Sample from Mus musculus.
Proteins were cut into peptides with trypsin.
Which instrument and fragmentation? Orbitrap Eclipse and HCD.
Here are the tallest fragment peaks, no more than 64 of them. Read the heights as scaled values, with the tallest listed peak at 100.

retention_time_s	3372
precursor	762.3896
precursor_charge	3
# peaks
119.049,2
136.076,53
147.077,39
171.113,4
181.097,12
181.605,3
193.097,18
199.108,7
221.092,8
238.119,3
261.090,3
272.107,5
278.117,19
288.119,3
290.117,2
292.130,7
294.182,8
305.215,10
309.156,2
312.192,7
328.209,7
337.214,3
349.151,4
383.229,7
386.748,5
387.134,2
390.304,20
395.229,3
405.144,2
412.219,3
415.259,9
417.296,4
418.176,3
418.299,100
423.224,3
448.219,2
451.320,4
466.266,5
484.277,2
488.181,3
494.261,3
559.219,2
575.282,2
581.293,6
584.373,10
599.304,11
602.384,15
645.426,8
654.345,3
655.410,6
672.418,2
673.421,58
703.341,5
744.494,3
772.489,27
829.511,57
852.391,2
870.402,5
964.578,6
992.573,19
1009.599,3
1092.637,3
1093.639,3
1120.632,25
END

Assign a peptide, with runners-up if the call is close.
[TMTpro]-IPSAVGYQPTLATDMGTMQ - firm, 99%

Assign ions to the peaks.
- immonium Y, 136.076
- y1, 147.077
- int. AV, 171.113
- int. PT-H2O, 181.097
- int. GY-CO, 193.097
- int. PT, 199.108
- int. GY, 221.092
- y2-NH3, 261.090
- int. MGT-H2O, 272.107
- y2, 278.117
- int. ATD, 288.119
- int. MGT, 290.117
- int. YQ, 292.130
- int. PTL-H2O, 294.182
- tag ion, 305.215
- int. PTL, 312.192
- int. GYQ, 349.151
- int. PTLA, 383.229
- a1, 390.304
- int. TDMG, 405.144
- int. PSAVG, 412.219
- y4-H2O, 418.176
- b1, 418.299
- int. VGYQ, 448.219
- int. PTLAT, 484.277
- int. PSAVGY, 575.282
- b3-H2O, 584.373
- int. PTLATD, 599.304
- b3, 602.384
- a4, 645.426
- b4-H2O, 655.410
- b4, 673.421
- a5, 744.494
- b5, 772.489
- b6, 829.511
- a7, 964.578
- b7, 992.573
- a8, 1092.637
- a8 isotope, 1093.639
- b8, 1120.632

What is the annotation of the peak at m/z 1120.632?
The peak at m/z 1120.632 is the ion b8, which here means the first 8 residues (IPSAVGYQ), charge 1+.